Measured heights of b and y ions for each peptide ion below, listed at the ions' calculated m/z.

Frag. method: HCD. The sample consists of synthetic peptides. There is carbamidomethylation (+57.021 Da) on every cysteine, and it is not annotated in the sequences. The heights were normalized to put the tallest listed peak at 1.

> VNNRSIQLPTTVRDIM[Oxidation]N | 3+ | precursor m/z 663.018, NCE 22
531.77(1.000) y9 2+
1062.52(0.609) y9
925.52(0.535) b8
463.26(0.483) b8 2+
928.00(0.386) b16 2+
406.72(0.349) b7 2+
812.44(0.257) b7
662.37(0.257) b12 2+
854.48(0.202) b15 2+
133.06(0.177) y1
588.31(0.124) y10 2+
280.10(0.118) y2
965.47(0.105) y8
864.42(0.091) y7
511.79(0.075) b9 2+
664.31(0.071) y5
684.38(0.065) b6
797.94(0.051) b14 2+
562.31(0.049) b10 2+
763.38(0.048) y6
1175.61(0.040) y10
740.42(0.039) b13 2+
652.34(0.024) y11 2+
612.84(0.022) b11 2+
944.49(0.022) y16 2+
887.47(0.020) y15 2+
508.21(0.018) y4
214.12(0.015) b2
393.18(0.011) y3
432.72(0.011) y7 2+
342.69(0.010) b6 2+
571.29(0.008) b5

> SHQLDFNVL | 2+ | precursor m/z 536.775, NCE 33
842.38(1.000) b7
581.27(0.800) b5
728.34(0.497) b6
353.16(0.422) b3
225.10(0.346) b2
132.10(0.329) y1
466.24(0.282) b4
231.17(0.143) y2
941.45(0.100) b8
291.14(0.047) b5 2+
421.69(0.045) b7 2+
471.23(0.035) b8 2+
364.67(0.021) b6 2+

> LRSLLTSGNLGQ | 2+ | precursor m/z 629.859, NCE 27
204.10(1.000) y2
147.08(0.766) y1
1055.62(0.693) b10
942.54(0.519) b9
1112.64(0.479) b11
583.39(0.417) b5
528.31(0.263) b10 2+
684.44(0.243) b6
317.18(0.220) y3
471.77(0.194) b9 2+
676.33(0.127) y7
771.47(0.123) b7
556.82(0.111) b11 2+
470.31(0.107) b4
575.28(0.103) y6
828.49(0.101) b8
488.25(0.062) y5
270.19(0.050) b2
431.22(0.029) y4
357.22(0.027) b3
789.41(0.026) y8
414.75(0.012) b8 2+
902.49(0.007) y9
989.53(0.006) y10
386.24(0.006) b7 2+
1145.63(0.005) y11

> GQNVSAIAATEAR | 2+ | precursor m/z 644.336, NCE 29
889.47(1.000) y9
618.32(0.355) y6
300.13(0.316) b3
186.09(0.270) b2
731.40(0.269) y7
802.44(0.256) y8
1102.59(0.186) y11
547.28(0.146) y5
988.54(0.132) y10
399.20(0.129) b4
476.25(0.073) y4
246.16(0.057) y2
557.27(0.039) b6
175.12(0.032) y1
486.23(0.032) b5
375.20(0.031) y3
670.35(0.024) b7
551.80(0.015) y11 2+
741.39(0.010) b8

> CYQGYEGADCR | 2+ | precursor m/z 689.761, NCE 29
927.36(1.000) y8
1055.42(0.615) y9
578.24(0.530) y5
707.28(0.435) y6
324.10(0.419) b2
335.15(0.304) y2
452.16(0.291) b3
870.34(0.233) y7
175.12(0.219) y1

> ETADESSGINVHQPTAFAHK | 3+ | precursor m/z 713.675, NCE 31
797.41(1.000) y15 2+
771.41(0.738) y7
753.89(0.627) y14 2+
919.45(0.472) y17 2+
954.96(0.460) y18 2+
710.38(0.365) y13 2+
861.93(0.360) y16 2+
625.33(0.335) y11 2+
1036.53(0.312) y9
284.17(0.299) y2
231.10(0.254) b2
899.47(0.157) y8
355.21(0.128) y3
681.87(0.113) y12 2+
1249.64(0.108) y11
147.11(0.107) y1
518.77(0.103) y9 2+
502.28(0.095) y4
568.30(0.064) y10 2+
386.21(0.064) y7 2+
417.16(0.059) b4
573.31(0.051) y5
1135.60(0.047) y10
674.36(0.040) y6

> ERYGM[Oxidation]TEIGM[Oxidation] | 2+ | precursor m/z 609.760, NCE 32
223.07(1.000) y2
883.36(0.725) b7
166.05(0.607) y1
996.45(0.244) b8
336.16(0.151) y3
1053.47(0.149) b9
754.32(0.090) b6
653.27(0.089) b5
286.15(0.056) b2
506.24(0.024) b4
442.18(0.020) b7 2+
449.21(0.015) b3
377.66(0.012) b6 2+
327.14(0.008) b5 2+

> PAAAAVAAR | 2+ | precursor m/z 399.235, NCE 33
629.37(1.000) y7
700.41(0.904) y8
169.10(0.585) b2
175.12(0.438) y1
558.34(0.435) y6
487.30(0.334) y5
240.13(0.322) b3
416.26(0.149) y4
311.17(0.093) b4
317.19(0.079) y3
382.21(0.038) b5
246.16(0.025) y2

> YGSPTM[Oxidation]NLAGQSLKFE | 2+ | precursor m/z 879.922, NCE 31
423.22(1.000) y3
726.36(0.805) y13 2+
879.46(0.657) y8
808.42(0.587) y7
295.13(0.545) y2
221.09(0.500) b2
623.34(0.394) y5
1106.58(0.337) y10
308.12(0.230) b3
992.54(0.203) y9
536.31(0.189) y4
1451.72(0.152) y13
1253.62(0.149) y11
1354.67(0.129) y12
769.88(0.127) y14 2+
951.42(0.109) b9
1136.50(0.061) b11
148.06(0.056) y1
1336.62(0.056) b13
751.40(0.053) y6
767.30(0.051) b7
806.40(0.047) b15 2+
798.39(0.045) y15 2+
1223.54(0.038) b12
506.22(0.032) b5
1008.45(0.030) b10
405.18(0.027) b4
677.84(0.020) y12 2+

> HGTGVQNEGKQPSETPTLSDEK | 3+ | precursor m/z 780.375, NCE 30
1203.57(1.000) y11
568.78(0.620) b11 2+
789.40(0.398) y7
1008.49(0.391) b10
602.29(0.287) y11 2+
823.37(0.224) b8
880.39(0.207) b9
478.21(0.155) y4
890.45(0.150) y8
276.16(0.142) y2
1101.53(0.137) y21 2+
1022.50(0.137) y19 2+
452.23(0.118) b5
580.28(0.110) b6

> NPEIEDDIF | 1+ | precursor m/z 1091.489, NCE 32
341.15(1.000) b3
212.10(0.804) b2
454.23(0.308) b4
813.33(0.179) b7
583.27(0.124) b5

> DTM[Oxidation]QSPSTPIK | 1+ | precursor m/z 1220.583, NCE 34
642.38(1.000) y6
357.25(0.610) y3
579.21(0.301) b5
729.41(0.255) y7
458.30(0.188) y4
147.11(0.081) y1
364.12(0.078) b3
492.18(0.075) b4
857.47(0.058) y8
864.34(0.040) b8
1105.56(0.037) y10
217.08(0.032) b2
545.33(0.028) y5
260.20(0.028) y2
676.26(0.019) b6
763.29(0.018) b7
1004.51(0.013) y9

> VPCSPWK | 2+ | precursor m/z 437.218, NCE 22
387.68(1.000) y6 2+
774.36(0.233) y6
677.31(0.129) y5
197.13(0.037) b2
147.11(0.024) y1
517.28(0.023) y4
339.16(0.021) y5 2+
727.32(0.017) b6
430.24(0.013) y3
357.16(0.010) b3
444.19(0.007) b4
333.19(0.003) y2
541.24(0.002) b5

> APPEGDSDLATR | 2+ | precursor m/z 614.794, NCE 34
1060.49(1.000) y10
579.28(0.738) y11 2+
530.75(0.269) y10 2+
834.40(0.211) y8
169.10(0.206) b2
963.44(0.152) y9
460.29(0.151) y4
662.35(0.134) y6
175.12(0.045) y1
777.37(0.026) y7
347.20(0.018) y3
575.31(0.016) y5
266.15(0.011) b3
395.19(0.006) b4
276.17(0.006) y2
1157.54(0.005) y11
882.38(0.005) b9